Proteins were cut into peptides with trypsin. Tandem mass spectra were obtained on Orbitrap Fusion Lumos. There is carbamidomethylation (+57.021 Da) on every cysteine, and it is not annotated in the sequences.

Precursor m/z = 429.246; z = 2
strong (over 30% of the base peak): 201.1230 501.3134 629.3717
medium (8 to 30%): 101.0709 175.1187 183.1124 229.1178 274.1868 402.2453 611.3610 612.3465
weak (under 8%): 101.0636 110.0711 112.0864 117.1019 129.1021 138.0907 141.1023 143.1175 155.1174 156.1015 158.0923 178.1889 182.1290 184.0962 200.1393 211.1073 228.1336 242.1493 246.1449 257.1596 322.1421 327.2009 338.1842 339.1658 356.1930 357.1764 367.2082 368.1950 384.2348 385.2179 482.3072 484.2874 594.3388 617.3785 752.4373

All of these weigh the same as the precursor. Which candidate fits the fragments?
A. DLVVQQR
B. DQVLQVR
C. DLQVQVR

DLQVQVR, candidate C. The b and y ions that match come to 3 for A, 3 for B and 7 for C.

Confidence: secure, 99%
Peaks accounted for:
- 175.1187: y1
- 274.1868: y2
- 402.2453: y3
- 501.3134: y4
- 629.3717: y5
- 229.1178: b2
- 357.1764: b3
- 158.0923: y1-NH3
- 257.1596: y2-NH3
- 384.2348: y3-H2O
- 385.2179: y3-NH3
- 484.2874: y4-NH3
- 612.3465: y5-NH3
- 211.1073: b2-H2O
- 339.1658: b3-H2O
- 201.1230: a2
- 200.1393: QV-CO internal
- 228.1336: QV internal
- 242.1493: LQ internal
- 327.2009: VQV internal
- 356.1930: QVQ internal
- 101.0709: imm(Q)
- 112.0864: imm(R-NH3)